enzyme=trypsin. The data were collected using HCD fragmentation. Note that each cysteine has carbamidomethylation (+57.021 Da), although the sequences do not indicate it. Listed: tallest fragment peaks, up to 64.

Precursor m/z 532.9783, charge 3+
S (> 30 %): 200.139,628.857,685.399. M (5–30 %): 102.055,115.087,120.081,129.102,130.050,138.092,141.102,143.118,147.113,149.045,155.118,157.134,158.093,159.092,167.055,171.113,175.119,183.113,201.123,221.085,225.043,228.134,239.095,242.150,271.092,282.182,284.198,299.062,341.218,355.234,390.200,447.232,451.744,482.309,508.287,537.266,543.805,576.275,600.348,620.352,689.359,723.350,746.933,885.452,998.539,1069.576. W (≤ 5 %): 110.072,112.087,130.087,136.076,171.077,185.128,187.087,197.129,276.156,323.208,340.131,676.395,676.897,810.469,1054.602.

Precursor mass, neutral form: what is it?
1595.913 Da = 3 × (m/z − 1.00728).

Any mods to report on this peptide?
No modifications to list.

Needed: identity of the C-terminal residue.
Arginine, symbol R.

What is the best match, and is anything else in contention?
NLLGLALGRLEGGSAR, probability 99%

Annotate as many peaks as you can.
* 175.12 = y1
* 447.23 = y5
* 576.28 = y6
* 689.36 = y7
* 451.74 = y9^2
* 508.29 = y10^2
* 543.81 = y11^2
* 600.35 = y12^2
* 628.86 = y13^2
* 685.40 = y14^2
* 228.13 = b2
* 341.22 = b3
* 676.40 = b14^2
* 158.09 = y1-NH3
* 885.45 = y9-NH3
* 998.54 = y10-NH3
* 1069.58 = y11-NH3
* 323.21 = b3-H2O
* 200.14 = a2
* 143.12 = int(LG-CO)
* 157.13 = int(LA-CO)
* 171.11 = int(LG)
* 185.13 = int(LA)
* 242.15 = int(GLA)
* 284.20 = int(LLG)
* 355.23 = int(LGLA)
* 102.06 = immonium E
* 112.09 = immonium R-NH3
* 676.90 = b14^2 13C

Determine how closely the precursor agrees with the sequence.
Referenced to the computed m/z of 532.9775, the error is +1.5 ppm.